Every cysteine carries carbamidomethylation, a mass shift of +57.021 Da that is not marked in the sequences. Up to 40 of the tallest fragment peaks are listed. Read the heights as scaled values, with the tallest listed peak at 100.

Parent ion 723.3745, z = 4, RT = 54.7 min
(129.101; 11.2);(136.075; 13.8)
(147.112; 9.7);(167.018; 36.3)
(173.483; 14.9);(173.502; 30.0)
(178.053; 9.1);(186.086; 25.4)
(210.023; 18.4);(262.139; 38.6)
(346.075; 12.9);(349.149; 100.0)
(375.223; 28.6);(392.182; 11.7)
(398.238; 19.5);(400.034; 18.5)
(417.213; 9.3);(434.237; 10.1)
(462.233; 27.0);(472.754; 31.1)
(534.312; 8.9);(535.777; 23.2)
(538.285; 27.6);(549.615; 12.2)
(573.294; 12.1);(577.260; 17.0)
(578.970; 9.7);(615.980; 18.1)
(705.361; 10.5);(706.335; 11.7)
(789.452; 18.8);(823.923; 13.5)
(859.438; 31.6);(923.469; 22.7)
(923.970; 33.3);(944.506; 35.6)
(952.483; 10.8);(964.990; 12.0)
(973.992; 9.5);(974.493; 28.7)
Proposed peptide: AQRPSQVHGLRDETAAQTPGSGEAVLSK, 60%
Peak labels: y1-H2O at 129.10, y1 at 147.11, y10²⁺ at 472.75, b15³⁺ at 549.62, b16³⁺ at 573.29, b17³⁺ at 615.98, b15²⁺ at 823.92, b16²⁺ at 859.44, b17²⁺ at 923.47, b17²⁺ isotope at 923.97, y10 at 944.51, b18-H2O²⁺ at 964.99, b18²⁺ at 973.99

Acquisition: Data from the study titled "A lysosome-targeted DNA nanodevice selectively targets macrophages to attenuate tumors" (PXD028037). Origin (species): Mus musculus. Proteolysis: trypsin. The peptide ions were fragmented by HCD; the mass spectrometer was Orbitrap Fusion Lumos.